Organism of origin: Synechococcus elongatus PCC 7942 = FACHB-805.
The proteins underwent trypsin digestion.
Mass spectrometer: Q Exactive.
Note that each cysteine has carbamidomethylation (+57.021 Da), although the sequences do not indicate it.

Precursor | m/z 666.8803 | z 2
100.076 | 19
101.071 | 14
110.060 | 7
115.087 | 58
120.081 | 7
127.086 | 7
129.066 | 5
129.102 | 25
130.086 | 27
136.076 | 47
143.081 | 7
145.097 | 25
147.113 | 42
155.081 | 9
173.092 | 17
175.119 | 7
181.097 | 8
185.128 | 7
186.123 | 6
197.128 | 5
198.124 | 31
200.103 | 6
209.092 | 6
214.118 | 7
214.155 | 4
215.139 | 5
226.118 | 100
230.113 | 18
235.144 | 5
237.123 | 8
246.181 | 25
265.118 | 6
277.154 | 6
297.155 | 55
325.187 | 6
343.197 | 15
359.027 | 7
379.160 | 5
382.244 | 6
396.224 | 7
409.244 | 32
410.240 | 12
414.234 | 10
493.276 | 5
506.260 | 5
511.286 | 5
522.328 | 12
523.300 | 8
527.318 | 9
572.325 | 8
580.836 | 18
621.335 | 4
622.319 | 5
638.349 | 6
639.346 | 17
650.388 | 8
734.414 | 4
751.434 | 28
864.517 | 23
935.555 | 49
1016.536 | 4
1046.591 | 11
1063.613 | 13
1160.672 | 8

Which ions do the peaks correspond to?
147.113: y1 +K
246.181: y2 +V
409.244: y3 +Y
522.328: y4 +I
650.388: y5 +Q
751.434: y6 +T
864.517: y7 +L
935.555: y8 +A
1063.613: y9 +Q
1160.672: y10 +P
580.836: y10^2
173.092: b2 +AT
129.102: y1-18
130.086: y1-17
734.414: y6-17
1046.591: y9-17
523.300: y9-18^2
572.325: y10-17^2
155.081: b2-18
145.097: a2
185.128: internal AL
197.128: internal LT-18
198.124: internal PQ-28
200.103: internal QA
215.139: internal LT
226.118: internal PQ
230.113: internal TQ
277.154: internal IY
297.155: internal PQA
325.187: internal LTQ-18
343.197: internal LTQ
410.240: internal PQAL
414.234: internal QALT
506.260: internal TQIY
511.286: internal PQALT
639.346: internal PQALTQ
101.071: Q immonium
136.076: Y immonium

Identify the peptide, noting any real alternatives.
ATPQALTQIYVK (prob. 99%)

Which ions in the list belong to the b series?
b2.

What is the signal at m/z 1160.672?
m/z 1160.672: y10, the last 10 residues (PQALTQIYVK), charge 1+.

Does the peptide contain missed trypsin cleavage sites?
No site was missed.

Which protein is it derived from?
Hydrophobe/amphiphile efflux-1 HAE1 (Synpcc7942_2369, Q31KM0), residues 784 to 795 (not unique: other genes encoding it, 1).